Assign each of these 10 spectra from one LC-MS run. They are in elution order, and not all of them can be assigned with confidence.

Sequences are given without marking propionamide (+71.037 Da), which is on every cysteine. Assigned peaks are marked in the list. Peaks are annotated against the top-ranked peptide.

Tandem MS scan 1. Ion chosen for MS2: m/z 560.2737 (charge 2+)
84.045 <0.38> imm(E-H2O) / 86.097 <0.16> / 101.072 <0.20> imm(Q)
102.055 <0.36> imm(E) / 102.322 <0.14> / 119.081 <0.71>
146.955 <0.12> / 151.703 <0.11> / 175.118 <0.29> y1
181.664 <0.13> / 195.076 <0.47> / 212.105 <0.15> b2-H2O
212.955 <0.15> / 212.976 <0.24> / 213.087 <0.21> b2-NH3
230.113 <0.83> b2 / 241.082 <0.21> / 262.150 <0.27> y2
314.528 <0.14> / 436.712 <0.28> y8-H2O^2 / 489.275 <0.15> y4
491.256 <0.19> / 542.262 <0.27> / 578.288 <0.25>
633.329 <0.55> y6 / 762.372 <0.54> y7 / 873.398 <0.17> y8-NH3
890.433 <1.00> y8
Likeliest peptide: TQQEGSQVSR
Match confidence: 0.99
Modifications: none
Error: +1.1 ppm
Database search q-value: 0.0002
Protein: Small ribosomal subunit protein mS23 (MRPS23, Q2NL27)
Residues: 140-149
Order taken from the database: T1-Q2, G5-S6, Q7-V8

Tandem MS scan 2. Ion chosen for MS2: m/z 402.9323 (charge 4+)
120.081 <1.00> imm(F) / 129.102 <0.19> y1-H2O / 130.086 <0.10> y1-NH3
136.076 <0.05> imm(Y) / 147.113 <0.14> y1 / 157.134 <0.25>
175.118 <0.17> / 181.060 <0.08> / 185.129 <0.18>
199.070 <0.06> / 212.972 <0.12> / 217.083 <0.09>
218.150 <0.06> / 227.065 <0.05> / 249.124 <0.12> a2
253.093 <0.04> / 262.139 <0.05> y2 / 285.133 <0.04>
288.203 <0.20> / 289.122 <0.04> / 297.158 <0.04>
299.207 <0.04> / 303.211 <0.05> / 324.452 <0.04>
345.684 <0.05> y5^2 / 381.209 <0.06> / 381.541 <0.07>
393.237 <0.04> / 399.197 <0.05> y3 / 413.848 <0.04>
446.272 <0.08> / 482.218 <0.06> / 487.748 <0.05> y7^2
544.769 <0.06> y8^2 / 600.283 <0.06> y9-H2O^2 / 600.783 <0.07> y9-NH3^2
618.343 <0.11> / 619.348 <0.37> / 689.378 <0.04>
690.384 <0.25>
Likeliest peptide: FEDENFHYKHDK
Match confidence: 0.99
Modifications: none
Error: -0.2 ppm
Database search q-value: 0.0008
Order taken from the database: F1-E4, F6-H7, Y8-K9

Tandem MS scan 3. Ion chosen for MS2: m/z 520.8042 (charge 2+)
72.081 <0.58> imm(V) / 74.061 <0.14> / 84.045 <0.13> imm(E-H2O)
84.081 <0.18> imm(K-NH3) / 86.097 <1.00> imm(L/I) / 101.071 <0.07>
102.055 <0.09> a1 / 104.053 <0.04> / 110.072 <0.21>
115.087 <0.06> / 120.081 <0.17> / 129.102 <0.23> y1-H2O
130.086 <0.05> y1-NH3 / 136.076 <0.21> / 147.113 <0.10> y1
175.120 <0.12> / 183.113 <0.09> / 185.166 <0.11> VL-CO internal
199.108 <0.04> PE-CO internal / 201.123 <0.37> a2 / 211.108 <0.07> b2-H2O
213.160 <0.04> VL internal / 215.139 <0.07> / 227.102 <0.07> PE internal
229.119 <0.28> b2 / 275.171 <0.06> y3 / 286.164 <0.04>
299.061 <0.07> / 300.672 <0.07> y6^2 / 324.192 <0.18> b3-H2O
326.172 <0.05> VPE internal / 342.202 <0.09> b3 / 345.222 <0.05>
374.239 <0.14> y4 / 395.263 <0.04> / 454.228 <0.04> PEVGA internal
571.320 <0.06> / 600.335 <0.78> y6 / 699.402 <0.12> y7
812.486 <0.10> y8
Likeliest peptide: EVLVPEVGAK
Match confidence: 0.99
Modifications: none
Error: +2.4 ppm
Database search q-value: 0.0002
Protein: Mannosyl-oligosaccharide glucosidase (MOGS, A0A3Q1M9D9)
Residues: 215-224
Order taken from the database: E1-V2, P5-E6, G8-A9

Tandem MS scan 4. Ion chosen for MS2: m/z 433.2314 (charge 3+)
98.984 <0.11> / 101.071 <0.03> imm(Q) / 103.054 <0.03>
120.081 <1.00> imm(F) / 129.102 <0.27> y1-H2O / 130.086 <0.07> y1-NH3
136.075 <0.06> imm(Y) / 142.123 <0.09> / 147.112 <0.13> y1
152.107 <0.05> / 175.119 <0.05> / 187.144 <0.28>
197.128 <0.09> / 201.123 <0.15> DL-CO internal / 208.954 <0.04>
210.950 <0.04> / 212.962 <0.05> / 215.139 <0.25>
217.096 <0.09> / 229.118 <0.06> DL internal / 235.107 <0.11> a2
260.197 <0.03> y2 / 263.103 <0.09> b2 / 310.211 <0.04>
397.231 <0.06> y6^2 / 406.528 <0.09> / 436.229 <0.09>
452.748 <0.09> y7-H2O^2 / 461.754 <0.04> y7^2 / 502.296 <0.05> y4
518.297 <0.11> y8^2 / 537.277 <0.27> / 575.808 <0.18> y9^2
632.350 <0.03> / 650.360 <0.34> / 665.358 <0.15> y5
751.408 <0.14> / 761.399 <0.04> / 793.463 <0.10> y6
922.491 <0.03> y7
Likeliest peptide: FDLEKYNQLK
Match confidence: 0.99
Modifications: none
Error: +0.7 ppm
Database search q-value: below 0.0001
Protein: Calcium uniporter protein (MCU, A0AAA9SGL4)
Residues: 312-321
Order taken from the database: N7-Q8
Likely also present: LTLTFNR, 2+, precursor 432.75. Ions: 175.119: y1 | 215.139: b2 | 436.229: y3 | 537.277: y4 | 650.360: y5 | 751.408: y6

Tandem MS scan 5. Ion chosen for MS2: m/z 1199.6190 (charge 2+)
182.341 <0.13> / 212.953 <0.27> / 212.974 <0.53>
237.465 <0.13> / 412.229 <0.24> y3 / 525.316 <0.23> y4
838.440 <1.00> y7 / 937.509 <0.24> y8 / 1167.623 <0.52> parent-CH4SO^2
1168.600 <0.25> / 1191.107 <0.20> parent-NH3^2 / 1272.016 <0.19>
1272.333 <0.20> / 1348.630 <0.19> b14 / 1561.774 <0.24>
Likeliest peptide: AGGM[Oxidation]ATTGKETVLDIVPTDIHQK
Match confidence: 0.60
Alternatives: another sequence or form (0.40)

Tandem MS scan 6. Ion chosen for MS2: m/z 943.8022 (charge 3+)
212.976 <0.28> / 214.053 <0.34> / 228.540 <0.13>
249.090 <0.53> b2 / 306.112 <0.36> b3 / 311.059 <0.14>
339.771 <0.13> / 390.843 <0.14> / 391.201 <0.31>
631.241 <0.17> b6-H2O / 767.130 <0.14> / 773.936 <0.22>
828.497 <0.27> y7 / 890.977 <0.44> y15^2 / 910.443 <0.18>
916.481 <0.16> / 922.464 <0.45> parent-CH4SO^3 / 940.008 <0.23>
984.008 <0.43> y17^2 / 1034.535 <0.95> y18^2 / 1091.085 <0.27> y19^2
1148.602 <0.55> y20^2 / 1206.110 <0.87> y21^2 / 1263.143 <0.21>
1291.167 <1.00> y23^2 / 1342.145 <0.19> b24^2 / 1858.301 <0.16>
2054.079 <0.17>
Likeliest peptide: TM[Oxidation]GIDDLTGEPLVQREDDRPETVVK
Match confidence: 0.90
Modifications: oxidation on M2
Error: -0.5 ppm
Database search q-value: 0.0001
Protein: GTP:AMP phosphotransferase AK3, mitochondrial (AK3, P08760)
Residues: 147-171
Order taken from the database: T1-M2, G9-E10, P11-D18, R19-V24

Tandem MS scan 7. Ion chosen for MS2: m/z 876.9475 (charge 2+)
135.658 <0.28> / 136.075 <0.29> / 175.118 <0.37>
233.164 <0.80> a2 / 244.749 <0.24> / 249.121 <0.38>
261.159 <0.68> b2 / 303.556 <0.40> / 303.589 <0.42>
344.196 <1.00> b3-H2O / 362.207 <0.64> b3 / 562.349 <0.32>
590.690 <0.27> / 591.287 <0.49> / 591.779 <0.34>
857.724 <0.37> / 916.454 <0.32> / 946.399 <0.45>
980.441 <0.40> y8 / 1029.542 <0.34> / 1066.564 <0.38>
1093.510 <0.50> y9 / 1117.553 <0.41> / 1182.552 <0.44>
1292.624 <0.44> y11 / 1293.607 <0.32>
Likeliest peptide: IFTVAQLEDNSIQM[Oxidation]K
Match confidence: 0.90
Modifications: oxidation on M14
Error: +2.3 ppm
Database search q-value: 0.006
Protein: Solute carrier family 12 member 6 (SLC12A6, F1N2X1)
Residues: 943-957
Order taken from the database: I1-F2, A5-Q6, E8-K15

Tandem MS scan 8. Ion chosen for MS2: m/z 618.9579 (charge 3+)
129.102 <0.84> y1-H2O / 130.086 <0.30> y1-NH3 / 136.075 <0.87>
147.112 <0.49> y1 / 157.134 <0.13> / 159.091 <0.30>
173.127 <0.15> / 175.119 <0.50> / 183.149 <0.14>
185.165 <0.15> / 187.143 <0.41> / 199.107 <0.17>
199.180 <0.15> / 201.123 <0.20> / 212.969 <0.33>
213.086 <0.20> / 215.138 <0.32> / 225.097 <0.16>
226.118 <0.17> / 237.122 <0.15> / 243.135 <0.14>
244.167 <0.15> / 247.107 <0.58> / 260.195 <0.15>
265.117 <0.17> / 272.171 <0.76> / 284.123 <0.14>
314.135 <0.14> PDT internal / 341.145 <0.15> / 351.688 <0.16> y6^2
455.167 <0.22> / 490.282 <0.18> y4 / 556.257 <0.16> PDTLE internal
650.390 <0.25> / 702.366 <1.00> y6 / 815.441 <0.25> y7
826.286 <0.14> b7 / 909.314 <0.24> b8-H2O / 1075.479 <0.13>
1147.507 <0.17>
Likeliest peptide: CCFSGGETLLPDTLEK
Match confidence: 0.90
Modifications: only the fixed ones
Error: -1.1 ppm
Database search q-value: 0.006
Order taken from the database: C1-E7, T8-L9, P11-D12, T13-E15

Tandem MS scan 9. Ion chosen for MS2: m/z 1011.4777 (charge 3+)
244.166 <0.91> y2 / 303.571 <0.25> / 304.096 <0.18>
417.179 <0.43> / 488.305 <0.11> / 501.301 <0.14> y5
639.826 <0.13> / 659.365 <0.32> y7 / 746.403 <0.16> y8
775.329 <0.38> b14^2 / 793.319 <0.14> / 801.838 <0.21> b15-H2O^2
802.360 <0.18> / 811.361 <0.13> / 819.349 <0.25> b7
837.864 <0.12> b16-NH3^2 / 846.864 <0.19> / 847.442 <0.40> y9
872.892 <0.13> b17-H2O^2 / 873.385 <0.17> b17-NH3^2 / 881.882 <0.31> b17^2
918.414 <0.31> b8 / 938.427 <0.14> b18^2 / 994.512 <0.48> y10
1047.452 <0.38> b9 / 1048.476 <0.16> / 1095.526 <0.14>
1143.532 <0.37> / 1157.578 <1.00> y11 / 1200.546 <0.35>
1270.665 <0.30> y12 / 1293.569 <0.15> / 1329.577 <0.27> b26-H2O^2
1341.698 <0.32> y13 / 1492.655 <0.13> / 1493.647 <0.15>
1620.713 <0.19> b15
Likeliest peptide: ASTTHCFVETGSQEAAAIYFTSGTSGLPK
Match confidence: 0.99
Modifications: only the fixed ones
Error: -4.0 ppm
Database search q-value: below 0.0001
Order taken from the database: A1-F7, T10-E14, G23-T24, S25-L27, P28-K29

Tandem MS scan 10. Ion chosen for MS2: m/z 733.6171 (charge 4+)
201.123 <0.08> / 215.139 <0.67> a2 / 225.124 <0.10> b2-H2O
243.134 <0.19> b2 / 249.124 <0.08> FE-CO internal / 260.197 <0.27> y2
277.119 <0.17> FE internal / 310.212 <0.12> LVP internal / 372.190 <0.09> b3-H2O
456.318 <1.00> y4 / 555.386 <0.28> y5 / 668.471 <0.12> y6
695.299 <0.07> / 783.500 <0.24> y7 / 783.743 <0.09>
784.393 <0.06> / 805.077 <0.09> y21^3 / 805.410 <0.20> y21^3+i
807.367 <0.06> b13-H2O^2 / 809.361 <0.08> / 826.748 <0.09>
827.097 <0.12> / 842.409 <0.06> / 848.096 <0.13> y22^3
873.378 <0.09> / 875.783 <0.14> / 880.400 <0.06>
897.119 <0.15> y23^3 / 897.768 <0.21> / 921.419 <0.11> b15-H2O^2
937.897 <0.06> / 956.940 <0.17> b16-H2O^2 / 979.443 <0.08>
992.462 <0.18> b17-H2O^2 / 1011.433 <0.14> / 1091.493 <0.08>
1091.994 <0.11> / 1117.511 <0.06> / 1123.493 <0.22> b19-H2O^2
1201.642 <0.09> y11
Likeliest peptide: ELFESDLDRIM[Oxidation]EHVEAAM[Oxidation]DLVPVLK
Match confidence: 0.90
Modifications: oxidation on M11 and oxidation on M18
Error: -0.4 ppm
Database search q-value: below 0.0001
Protein: Dimethylglycine dehydrogenase (DMGDH, F1MDJ6)
Residues: 336-360
Order taken from the database: E1-L2, S5-V14, E15-M18, P22-V23, L24-K25

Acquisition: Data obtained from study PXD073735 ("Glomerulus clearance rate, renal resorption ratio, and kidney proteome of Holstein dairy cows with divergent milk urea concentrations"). Organism of origin: Bos taurus. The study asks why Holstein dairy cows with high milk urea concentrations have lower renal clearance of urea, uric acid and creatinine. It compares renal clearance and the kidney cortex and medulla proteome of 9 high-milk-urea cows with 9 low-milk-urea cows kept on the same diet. The sample: strain: German Holstein; material: kidney cortex and medulla; medium: total mixed ration, 15% crude protein. Protein digestion was performed with trypsin. Spectra from Q Exactive HF.